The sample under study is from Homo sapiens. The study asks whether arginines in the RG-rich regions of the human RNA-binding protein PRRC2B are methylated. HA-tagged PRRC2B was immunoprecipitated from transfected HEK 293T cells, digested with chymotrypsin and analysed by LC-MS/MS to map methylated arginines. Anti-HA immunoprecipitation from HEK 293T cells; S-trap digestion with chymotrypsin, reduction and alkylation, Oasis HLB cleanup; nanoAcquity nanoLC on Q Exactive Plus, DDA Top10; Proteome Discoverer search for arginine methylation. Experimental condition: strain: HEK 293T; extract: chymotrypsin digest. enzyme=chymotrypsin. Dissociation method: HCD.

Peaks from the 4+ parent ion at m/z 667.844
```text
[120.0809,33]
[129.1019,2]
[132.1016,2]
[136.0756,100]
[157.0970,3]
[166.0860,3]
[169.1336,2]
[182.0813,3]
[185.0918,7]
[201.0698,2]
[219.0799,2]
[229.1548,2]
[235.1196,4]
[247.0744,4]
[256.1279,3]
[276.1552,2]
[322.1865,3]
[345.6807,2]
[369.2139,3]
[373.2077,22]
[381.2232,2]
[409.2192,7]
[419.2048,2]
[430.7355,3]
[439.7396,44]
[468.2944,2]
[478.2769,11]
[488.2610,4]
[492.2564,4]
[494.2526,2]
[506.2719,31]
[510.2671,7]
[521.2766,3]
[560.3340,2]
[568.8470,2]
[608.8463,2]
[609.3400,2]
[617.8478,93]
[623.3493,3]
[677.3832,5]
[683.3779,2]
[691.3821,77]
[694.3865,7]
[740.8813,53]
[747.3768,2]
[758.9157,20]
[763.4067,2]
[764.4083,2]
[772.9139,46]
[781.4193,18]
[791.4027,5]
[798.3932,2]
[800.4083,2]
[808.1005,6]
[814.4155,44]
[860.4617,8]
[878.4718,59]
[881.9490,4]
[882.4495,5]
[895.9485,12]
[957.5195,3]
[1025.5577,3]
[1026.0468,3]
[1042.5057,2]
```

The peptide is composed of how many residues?
Length: 24 residues.

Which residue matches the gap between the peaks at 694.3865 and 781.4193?
Observed 87.0328, residue mass 87.0320, matched to serine (S).

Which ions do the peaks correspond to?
{"120.0809": "imm F", "132.1016": "y1", "136.0756": "imm Y", "157.0970": "int PS-CO", "185.0918": "int PS", "219.0799": "a2", "235.1196": "int HP", "247.0744": "b2", "256.1279": "int PSA", "276.1552": "y3", "322.1865": "int ALH", "369.2139": "int PSAL", "373.2077": "y4", "409.2192": "int SALH", "430.7355": "y9-H2O²⁺", "439.7396": "y9²⁺", "468.2944": "int PRIT", "492.2564": "y5-H2O", "494.2526": "b13³⁺", "506.2719": "int PSALH", "510.2671": "y5", "521.2766": "y10²⁺", "623.3493": "y6", "694.3865": "y7", "740.8813": "b13²⁺", "763.4067": "y8-H2O", "781.4193": "y8", "808.1005": "y22³⁺", "814.4155": "b14²⁺", "860.4617": "y9-H2O", "878.4718": "y9", "895.9485": "b15²⁺"}

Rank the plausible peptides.
MDPRITPTRTPVDFYPSALHPSGL (confidence 99%)

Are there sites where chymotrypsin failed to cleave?
2 found, after F14 and L19.

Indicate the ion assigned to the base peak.
What appears at m/z 136.0756 is imm Y, namely the immonium ion of tyrosine.

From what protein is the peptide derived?
Protein PRRC2B (PRRC2B, Q5JSZ5), residues 681 to 704.